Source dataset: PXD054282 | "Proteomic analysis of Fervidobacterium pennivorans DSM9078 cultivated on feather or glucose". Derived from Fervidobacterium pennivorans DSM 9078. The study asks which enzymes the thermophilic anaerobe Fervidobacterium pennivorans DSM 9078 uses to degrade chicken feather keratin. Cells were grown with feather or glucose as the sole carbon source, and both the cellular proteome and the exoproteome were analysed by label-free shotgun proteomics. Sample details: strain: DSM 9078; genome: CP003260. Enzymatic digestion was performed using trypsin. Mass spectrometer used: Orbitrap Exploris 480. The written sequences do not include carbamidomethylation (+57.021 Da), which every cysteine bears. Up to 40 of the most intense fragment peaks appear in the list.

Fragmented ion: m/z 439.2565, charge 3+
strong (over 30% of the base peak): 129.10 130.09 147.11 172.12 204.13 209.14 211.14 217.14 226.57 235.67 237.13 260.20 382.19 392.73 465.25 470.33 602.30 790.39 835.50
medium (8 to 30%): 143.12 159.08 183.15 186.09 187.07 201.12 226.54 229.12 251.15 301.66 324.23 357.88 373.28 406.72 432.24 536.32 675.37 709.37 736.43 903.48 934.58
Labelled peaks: 147.11 y1 | 260.20 y2 | 373.28 y3 | 470.33 y4 | 235.67 y4(2+) | 736.43 y6 | 835.50 y7 | 934.58 y8 | 536.32 y9(2+) | 357.88 y9(3+) | 382.19 b3 | 709.37 b6 | 129.10 y1-18 | 130.09 y1-17 | 217.14 a2 | 324.23 int PLI | 465.25 int HVVE
Sequence: MLHVVEHPLIK (confident, 99%)
PTMs: none | Formula: C61H102N16O14S | Calculated monoisotopic mass: 1314.7482 Da | Error: -0.4 ppm | Explained intensity: 52% | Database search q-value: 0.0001 | Protein: Uracil phosphoribosyltransferase (upp, H9UBJ5) | Taxon: Fervidobacterium pennivorans
Probably co-isolated: IDANLDDKIDGK/3 at m/z 439.56, with 204.13 y2 | 229.12 b2 | 432.24 y4 | 675.37 y6 | 790.39 y7 | 903.48 y8